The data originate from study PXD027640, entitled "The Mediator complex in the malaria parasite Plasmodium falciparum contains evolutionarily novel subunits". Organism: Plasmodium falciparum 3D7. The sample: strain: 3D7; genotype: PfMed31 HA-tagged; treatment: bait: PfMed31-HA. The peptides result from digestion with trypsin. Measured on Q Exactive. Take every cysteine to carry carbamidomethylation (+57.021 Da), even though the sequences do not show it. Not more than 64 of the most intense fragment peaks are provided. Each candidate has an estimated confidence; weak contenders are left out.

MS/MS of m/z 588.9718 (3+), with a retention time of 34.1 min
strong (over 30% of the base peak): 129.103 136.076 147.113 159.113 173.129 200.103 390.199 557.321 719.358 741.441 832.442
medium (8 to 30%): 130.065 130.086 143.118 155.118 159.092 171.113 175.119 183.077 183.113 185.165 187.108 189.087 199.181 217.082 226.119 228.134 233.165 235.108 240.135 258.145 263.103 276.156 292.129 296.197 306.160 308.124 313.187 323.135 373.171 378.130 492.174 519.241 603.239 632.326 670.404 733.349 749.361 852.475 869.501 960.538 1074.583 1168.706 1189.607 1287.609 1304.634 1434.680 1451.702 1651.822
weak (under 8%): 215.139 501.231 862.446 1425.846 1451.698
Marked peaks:
y1-H2O 129.103
y1-NH3 130.086
y1 147.113
a2 173.129
b2-H2O 183.113
y2-H2O 258.145
y2 276.156
b3-H2O 296.197
y3-NH3 373.171
int(FDD) 378.130
y3 390.199
int(FDDN) 492.174
y4-H2O 501.231
y4 519.241
y5 632.326
y6 719.358
y7 832.442
y8 960.538
y9 1074.583
y10 1189.607
y11-NH3 1287.609
y11 1304.634
y12-NH3 1434.680
y12 1451.702
y14 1651.822
First choice: LSIFDDNKISLENEK
Probability: 99%
Modifications: none; Formula: C77H125N19O28; Theoretical neutral mass: 1763.8941 Da; Matched intensity: 47%; Bond coverage: 13 of 14; Residues the ladder does not order: S2-I3